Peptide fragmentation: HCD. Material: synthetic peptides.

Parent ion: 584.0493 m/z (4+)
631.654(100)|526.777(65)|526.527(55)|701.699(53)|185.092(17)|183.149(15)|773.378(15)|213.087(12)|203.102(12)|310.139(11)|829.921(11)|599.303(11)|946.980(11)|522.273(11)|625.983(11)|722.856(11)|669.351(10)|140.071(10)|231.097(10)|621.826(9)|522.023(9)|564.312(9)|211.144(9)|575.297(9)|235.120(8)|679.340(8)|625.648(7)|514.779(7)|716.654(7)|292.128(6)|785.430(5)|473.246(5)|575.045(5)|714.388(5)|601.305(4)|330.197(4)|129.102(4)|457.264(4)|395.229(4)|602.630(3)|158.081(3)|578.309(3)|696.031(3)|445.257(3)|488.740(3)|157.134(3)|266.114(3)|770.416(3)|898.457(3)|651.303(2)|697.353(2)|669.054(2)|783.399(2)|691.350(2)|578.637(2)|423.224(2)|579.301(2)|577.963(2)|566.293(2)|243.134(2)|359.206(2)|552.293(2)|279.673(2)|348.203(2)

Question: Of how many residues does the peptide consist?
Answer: 21 residues long.

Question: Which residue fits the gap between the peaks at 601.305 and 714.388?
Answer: For a gap of 113.083, the match is leucine or isoleucine (L/I), with residue mass 113.084.

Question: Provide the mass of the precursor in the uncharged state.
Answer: The value is 2332.168 Da, the product of (m/z − 1.00728) and 4.

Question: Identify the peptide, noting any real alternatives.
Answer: ETPLPHLTSDDVDKALQNSPR (very strong)

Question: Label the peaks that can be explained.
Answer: 183.149 internal PL-CO; 185.092 internal SP; 203.102 a2; 211.144 internal PL; 213.087 b2-H2O; 231.097 b2; 235.120 internal PH; 310.139 b3-H2O; 348.203 internal LPH; 359.206 y3; 423.224 b4-H2O; 445.257 internal PLPH; 457.264 y8++; 473.246 y4; 514.779 y9++; 526.527 y19++++; 526.777 y19++++ M+1; 564.312 y10++; 599.303 y16+++; 601.305 y5; 621.826 y11++; 631.654 y17+++; 669.351 y18+++; 679.340 y12++; 701.699 y19+++; 714.388 y6; 722.856 y13++; 770.416 b7-H2O; 773.378 y14++; 785.430 y7; 829.921 y15++; 898.457 y16++; 946.980 y17++